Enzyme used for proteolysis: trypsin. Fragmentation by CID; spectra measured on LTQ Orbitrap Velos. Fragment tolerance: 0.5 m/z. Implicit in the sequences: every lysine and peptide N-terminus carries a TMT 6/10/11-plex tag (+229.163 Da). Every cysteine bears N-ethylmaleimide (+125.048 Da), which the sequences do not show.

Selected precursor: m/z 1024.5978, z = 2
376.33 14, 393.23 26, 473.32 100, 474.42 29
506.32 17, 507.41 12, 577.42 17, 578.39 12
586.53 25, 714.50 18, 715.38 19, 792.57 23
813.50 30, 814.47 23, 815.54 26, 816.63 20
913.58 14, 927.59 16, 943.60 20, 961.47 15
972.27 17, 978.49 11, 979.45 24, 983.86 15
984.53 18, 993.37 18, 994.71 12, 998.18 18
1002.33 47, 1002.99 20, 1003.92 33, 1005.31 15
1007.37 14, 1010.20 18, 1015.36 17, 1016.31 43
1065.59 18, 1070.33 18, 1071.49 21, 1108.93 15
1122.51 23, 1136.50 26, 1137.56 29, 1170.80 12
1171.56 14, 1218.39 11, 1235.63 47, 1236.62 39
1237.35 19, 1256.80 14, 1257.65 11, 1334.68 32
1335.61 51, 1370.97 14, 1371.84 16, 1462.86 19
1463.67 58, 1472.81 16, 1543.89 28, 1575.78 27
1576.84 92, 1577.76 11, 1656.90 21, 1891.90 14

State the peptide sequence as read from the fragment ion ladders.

The 2+ precursor at m/z 1024.5978 corresponds to a neutral mass of 2047.181 Da.

The y ladder begins at 19.018 (water plus a proton) and is read from the C-terminus:
y1 376.33: +357.31 = K(+229.16)
y2 473.32: +96.99 = P
y3 586.53: +113.21 = L/I
y4 714.50: +127.97 = Q
y5 813.50: +99.00 = V
y 1256.80: +443.30 = residues not identified by this step
Beyond the last y ion, up to the whole peptide (MH+): 791.39 = residues not identified by this step

b series | from N-terminus | start H+ (1.007):
b1 393.23: +392.22 = Y with the terminal +229.16
b2 506.32: +113.09 = L/I
b3 577.42: +71.10 = A
b5 792.57: +215.15 = a gap that fits N + T, or Q + S (order open)
b 978.49: +185.92 = a gap that fits W, or A + D, or E + G, or S + V (order open)
b 1065.59: +87.10 = S
b 1136.50: +70.91 = A
b 1235.63: +99.13 = V
b 1334.68: +99.05 = V
b 1462.86: +128.18 = Q
b 1575.78: +112.92 = L/I
Last b ion to whole peptide (MH+, less water): 454.40 = a gap that fits K(+229.16) + P (order open)

Together the steps give YLA[gap 215.15][gap 185.92]SAVVQLPK, with each open stretch written as its mass. Any L could be I.

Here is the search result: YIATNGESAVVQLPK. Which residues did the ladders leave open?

TN accounts for the 215.15 gap (calc. 215.091).
GE accounts for the 185.92 gap (calc. 186.064).
Whole peptide: calculated 2047.172 Da, measured 2047.181.

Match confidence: very strong
Annotation:
mz,ion
473.32,y2
1235.63,b10
1236.62,b10 isotope
1334.68,b11
813.50,y5
474.42,y2 isotope
1575.78,b13
1136.50,b9
393.23,b1
586.53,y3
792.57,b5
1462.86,b12
714.50,y4
1065.59,b8
506.32,b2
577.42,b3
961.47,b7-NH3
376.33,y1
1256.80,y10
1257.65,y10 isotope
978.49,b7